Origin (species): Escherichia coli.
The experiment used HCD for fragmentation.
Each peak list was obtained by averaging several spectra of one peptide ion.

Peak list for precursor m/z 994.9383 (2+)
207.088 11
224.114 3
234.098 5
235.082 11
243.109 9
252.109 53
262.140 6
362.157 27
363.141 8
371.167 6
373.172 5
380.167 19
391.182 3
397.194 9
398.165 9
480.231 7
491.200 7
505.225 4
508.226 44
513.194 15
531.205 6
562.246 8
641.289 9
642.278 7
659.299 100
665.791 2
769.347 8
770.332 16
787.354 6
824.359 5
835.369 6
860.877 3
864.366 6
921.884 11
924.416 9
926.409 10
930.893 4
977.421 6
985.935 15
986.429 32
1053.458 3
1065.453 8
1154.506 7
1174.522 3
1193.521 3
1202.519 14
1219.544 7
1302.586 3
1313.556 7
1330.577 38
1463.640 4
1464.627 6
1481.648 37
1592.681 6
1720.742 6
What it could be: {"HNQQPTETEHQPGNEDK": 0.99}
PTMs: none | Molecular formula: C80H121N27O33 | Explained intensity: 93% | Cleavages seen: 15 of 16 | Source protein: Hydrogenase-1 small chain (hyaA, P69739) | Protein's organism: Escherichia coli | Residues whose order the peaks leave open: P5-T6
Peak annotations:
- 262.140: y_2
- 391.182: y_3
- 505.225: y_4
- 562.246: y_5
- 659.299: y_6
- 787.354: y_7
- 924.416: y_8
- 1053.458: y_9
- 1154.506: y_10
- 642.278: y_11^2
- 1481.648: y_13
- 926.409: y_16^2
- 252.109: b_2
- 380.167: b_3
- 508.226: b_4
- 835.369: b_7
- 1065.453: b_9
- 1202.519: b_10
- 1330.577: b_11
- 665.791: b_11^2
- 864.366: b_15^2
- 921.884: b_16^2
- 373.172: y_3-H2O
- 641.289: y_6-H2O
- 769.347: y_7-H2O
- 770.332: y_7-NH3
- 1463.640: y_13-H2O
- 1464.627: y_13-NH3
- 1592.681: y_14-NH3
- 1720.742: y_15-NH3
- 860.877: y_15-NH3^2
- 234.098: b_2-H2O
- 235.082: b_2-NH3
- 362.157: b_3-H2O
- 363.141: b_3-NH3
- 491.200: b_4-NH3
- 1313.556: b_11-NH3
- 224.114: a_2
- 480.231: a_4
- 1174.522: a_10
- 1302.586: a_11
- 985.935: precursor-H2O^2
- 986.429: precursor-NH3^2
- 243.109: NQ internal
- 371.167: NQQ internal
- 398.165: PGNE internal
- 513.194: PGNED internal